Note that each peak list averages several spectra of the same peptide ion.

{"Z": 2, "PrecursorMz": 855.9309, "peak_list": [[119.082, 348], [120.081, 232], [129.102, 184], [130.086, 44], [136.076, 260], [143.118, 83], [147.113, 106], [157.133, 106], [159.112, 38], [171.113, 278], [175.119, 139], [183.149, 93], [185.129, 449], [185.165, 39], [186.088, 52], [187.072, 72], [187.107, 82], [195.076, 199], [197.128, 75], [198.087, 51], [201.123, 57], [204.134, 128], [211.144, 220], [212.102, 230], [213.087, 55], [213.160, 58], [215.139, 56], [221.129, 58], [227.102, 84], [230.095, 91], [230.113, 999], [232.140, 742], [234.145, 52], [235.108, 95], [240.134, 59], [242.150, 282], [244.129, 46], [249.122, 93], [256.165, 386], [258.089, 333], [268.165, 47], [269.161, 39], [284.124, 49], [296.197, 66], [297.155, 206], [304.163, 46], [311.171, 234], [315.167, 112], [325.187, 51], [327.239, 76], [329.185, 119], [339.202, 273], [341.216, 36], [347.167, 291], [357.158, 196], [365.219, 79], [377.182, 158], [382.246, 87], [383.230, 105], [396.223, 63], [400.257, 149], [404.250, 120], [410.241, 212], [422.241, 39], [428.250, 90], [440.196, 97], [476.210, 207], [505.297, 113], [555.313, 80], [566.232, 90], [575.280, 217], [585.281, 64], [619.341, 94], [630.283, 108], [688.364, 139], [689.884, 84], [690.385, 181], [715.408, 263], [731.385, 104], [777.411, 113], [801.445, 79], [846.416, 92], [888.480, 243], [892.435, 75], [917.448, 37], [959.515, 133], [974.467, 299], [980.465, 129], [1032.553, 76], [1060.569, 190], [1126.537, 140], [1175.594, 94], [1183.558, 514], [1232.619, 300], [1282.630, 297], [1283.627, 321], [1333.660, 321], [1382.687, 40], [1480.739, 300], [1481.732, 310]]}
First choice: LGASVVGF(deam)SDSANTSLGK 0.99
Calculated monoisotopic mass: 1709.8472 Da | Explained intensity: 17% | Source protein: Aspartate carbamoyltransferase catalytic subunit (pyrB, P0A786) | Location: 67-84 | Taxon: Escherichia coli | Stretches of unproven order: L1-G2, V6-S9, S11-A12, S15-L16
Fragment assignments: 120.081 -> imm F, 129.102 -> y1-H2O, 130.086 -> y1-NH3, 143.118 -> a2, 147.113 -> y1, 171.113 -> b2, 187.107 -> y2-NH3, 204.134 -> y2, 242.150 -> b3, 311.171 -> b4-H2O, 329.185 -> b4, 400.257 -> a5, 404.250 -> y4, 410.241 -> b5-H2O, 428.250 -> b5, 505.297 -> y5, 619.341 -> y6, 777.411 -> y8, 892.435 -> y9, 1382.687 -> y14

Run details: Sample from Escherichia coli. Note that fragmentation was by HCD.